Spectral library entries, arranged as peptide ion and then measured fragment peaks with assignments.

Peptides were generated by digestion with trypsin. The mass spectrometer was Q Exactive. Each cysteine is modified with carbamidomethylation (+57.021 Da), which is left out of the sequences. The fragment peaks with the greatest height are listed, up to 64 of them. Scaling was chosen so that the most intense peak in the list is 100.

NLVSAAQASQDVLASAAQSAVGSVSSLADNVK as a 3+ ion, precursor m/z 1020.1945
(1076.5590, 100) = y11
(327.2026, 58) = b3
(833.4372, 58) = y8
(1175.6276, 45) = y12
(228.1347, 43) = b2
(475.2511, 32) = y4
(546.2881, 32) = y5
(360.2243, 29) = y3
(1333.6953, 28) = y14
(1246.6650, 26) = y13
(746.4053, 24) = y7
(932.5049, 22) = y9
(556.3093, 19) = b6
(755.4055, 19) = b8
(467.2615, 17) = b5-H2O
(1184.5886, 17) = b12
(254.1499, 16)
(684.3682, 16) = b7
(1532.7898, 15) = y16
(1461.7521, 15) = y15
(659.3729, 14) = y6
(1085.5198, 14) = b11
(539.2831, 13) = b6-NH3
(414.2344, 13) = b4
(269.1246, 13) = internal QAS-H2O
(358.1729, 8) = internal SAAQ
(368.1936, 7)
(485.2715, 7) = b5
(310.1765, 7) = b3-NH3
(396.2246, 7) = b4-H2O
(287.1353, 6) = internal QAS
(511.2876, 6)
(468.2459, 6) = b5-NH3
(738.3782, 6) = b8-NH3
(429.2088, 6)
(216.0981, 6) = internal SQ
(400.1825, 6) = internal ADNV
(215.1027, 6) = internal DV
(301.1507, 5) = internal ASAA
(667.3392, 5)
(370.1718, 5)
(1444.7283, 5) = y15-NH3
(353.2183, 5)
(970.4931, 5) = b10
(953.4703, 5) = b10-NH3
(412.2193, 5)
(842.4399, 5) = b9
(884.4407, 5)
(457.2413, 5) = y4-H2O
(1042.5167, 4)
(930.4518, 4)
(614.3164, 4)
(685.3505, 4)
(1304.2673, 4)
(1024.5018, 4)
(212.1036, 4)
(483.2550, 4)
(1372.8724, 4)
(859.3997, 4)
(1297.6763, 4) = b13
(1129.5442, 4)
(2293.1003, 4)
(240.6031, 4)
(299.2083, 4) = a3
How sure: 0.99

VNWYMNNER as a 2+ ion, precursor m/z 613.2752
(159.0918, 100) = imm. W
(826.3521, 79) = y6
(663.2885, 75) = y5
(214.1188, 54) = b2
(1012.4310, 42) = y7
(86.0972, 38)
(136.0759, 32) = imm. Y
(197.0923, 27) = b2-NH3
(532.2481, 22) = y4
(175.1192, 22) = y1
(470.3338, 21)
(102.0555, 20) = imm. E
(169.0974, 19)
(273.1349, 15) = internal NW-CO
(130.0655, 11)
(186.1239, 10) = a2
(400.1983, 10) = b3
(322.1548, 10)
(129.1026, 10)
(211.1442, 10)
(147.1129, 9)
(132.0809, 8)
(260.1969, 8)
(170.0602, 8)
(248.1068, 7)
(127.0868, 7)
(1126.4722, 6) = y8
(293.1130, 6)
(301.1295, 6) = internal NW
(518.2409, 6)
(809.3237, 6) = y6-NH3
(646.2596, 6) = y5-NH3
(305.1282, 6)
(304.1614, 6) = y2
(237.1231, 6)
(88.0399, 5)
(383.1711, 5) = b3-NH3
(762.4383, 5)
(418.2045, 5) = y3
(304.3293, 4)
(515.2213, 3) = y4-NH3
(950.5190, 3)
(215.1391, 3)
(110.0718, 3)
(324.2281, 3)
(130.0863, 3)
(419.1710, 3)
(355.1770, 3)
(158.0924, 3) = y1-NH3
(104.0534, 3) = imm. M
(183.1494, 3)
(101.0715, 2)
(389.1814, 2)
(582.3677, 2)
(243.1339, 2)
(250.1220, 2)
(129.4099, 2)
(294.1809, 2)
(142.0612, 2)
(87.0559, 2) = imm. N
(284.1030, 2)
(265.1181, 2)
(256.1079, 2)
(217.0824, 2)
How sure: 0.99

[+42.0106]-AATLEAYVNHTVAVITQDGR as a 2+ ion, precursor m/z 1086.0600
(204.7986, 100)
(232.1404, 61) = y2
(1310.6781, 55) = y12
(599.3040, 45) = b6
(528.2667, 42) = b5
(268.1298, 34) = b3-H2O
(399.2240, 32) = b4
(1196.6350, 16) = y11
(1270.7402, 15)
(381.2135, 14) = b4-H2O
(958.5325, 13) = y9
(185.0927, 13) = b2
(859.4659, 12) = y8
(1059.5760, 12) = y10
(286.1402, 11) = b3
(1573.8097, 10)
(217.5855, 10)
(763.3644, 10)
(712.4713, 10)
(1215.3944, 10)
(404.3922, 10)
(488.3258, 9)
(2065.1738, 9)
(887.8181, 9)
(637.6528, 9)
(173.1027, 9)
(243.1340, 9) = internal LE
(1135.5033, 9)
(465.1573, 9)
(1012.7979, 9)
(252.5415, 9)
(726.4019, 9)
(277.8965, 9)
(1143.3397, 9)
(525.5585, 9)
(460.8051, 8)
(156.7268, 8)
(775.8567, 8)
(503.7582, 8)
(1095.8696, 8)
(336.0218, 8)
(890.8567, 8)
(150.9768, 8)
(244.3737, 7)
How sure: 0.99

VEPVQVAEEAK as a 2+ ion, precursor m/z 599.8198
(201.1237, 100) = a2
(169.1339, 94)
(203.9735, 73)
(86.0972, 61)
(774.4011, 51) = y7
(197.1290, 48)
(229.1186, 44) = b2
(203.9668, 35)
(129.1026, 32) = y1-H2O
(646.3417, 31) = y6
(325.1873, 28) = internal PVQ
(970.5204, 26) = y9
(547.2733, 24) = y5
(203.9783, 23)
(203.9825, 20)
(218.1501, 18) = y2
(304.3300, 18)
(102.0556, 12) = imm. E
(120.0812, 11)
(873.4672, 11) = y8
(147.1130, 9) = y1
(84.0816, 9) = imm. K-NH3
(203.9865, 9)
(757.3719, 9) = y7-NH3
(101.0716, 9) = imm. Q
(328.1128, 9)
(136.0760, 8)
(713.9899, 8)
(228.1346, 8)
(100.7561, 8)
(113.7434, 8)
(250.0660, 8)
(232.1115, 8)
(211.1079, 7) = b2-H2O
(110.0719, 7)
(148.5606, 7)
(200.1398, 6) = y2-H2O
(89.8704, 6)
(185.1653, 6)
(173.1288, 6)
(1145.2333, 6)
(462.9148, 6)
(89.8723, 6)
(203.9616, 6)
(359.4916, 6)
(165.5401, 6)
(172.2985, 6)
(901.0678, 5)
(554.2415, 5)
(827.4094, 5)
(337.7898, 5)
(1137.6227, 5)
(646.1105, 5)
(86.4659, 5)
(543.8964, 5)
(300.6182, 5)
(95.2043, 5)
(337.2851, 5)
(821.2867, 5)
(166.6311, 5)
(86.6483, 5)
(469.8217, 5)
(87.4100, 5)
(143.6758, 5)
How sure: 0.99

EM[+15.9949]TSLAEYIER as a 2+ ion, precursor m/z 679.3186
(204.8008, 100)
(780.3882, 87) = y6
(120.0810, 49)
(1081.5507, 47) = y9
(196.0604, 41)
(259.0747, 39) = b2-H2O
(213.0871, 35) = b2-CH4SO
(129.1025, 34)
(893.4724, 32) = y7
(175.1191, 32) = y1
(580.3094, 27) = y4
(709.3496, 26) = y5
(136.0758, 17) = imm. Y
(411.1331, 16)
(980.5013, 15) = y8
(167.0816, 15)
(429.1447, 15)
(360.1223, 13) = b3-H2O
(277.0854, 11) = b2
(172.2857, 10)
(171.0766, 10)
(113.7362, 10)
(231.0976, 10)
(185.0922, 9)
(100.7481, 9)
(195.0766, 9)
(240.6317, 8)
(579.6092, 8)
(1076.2362, 8)
(102.0554, 8) = a1
(879.4193, 8)
(594.5370, 8)
(1065.4578, 8)
(127.2324, 8)
(165.9146, 8)
(681.7521, 8)
(110.0717, 8)
(201.2994, 7)
(498.6506, 7)
(259.1077, 7)
(129.4053, 7)
(156.4828, 7)
(374.3347, 7)
(250.1439, 7)
(922.3500, 7)
(861.8685, 7)
(506.8308, 7)
(118.7773, 6)
(105.0306, 6)
(159.0439, 6)
(104.9645, 6)
How sure: 0.99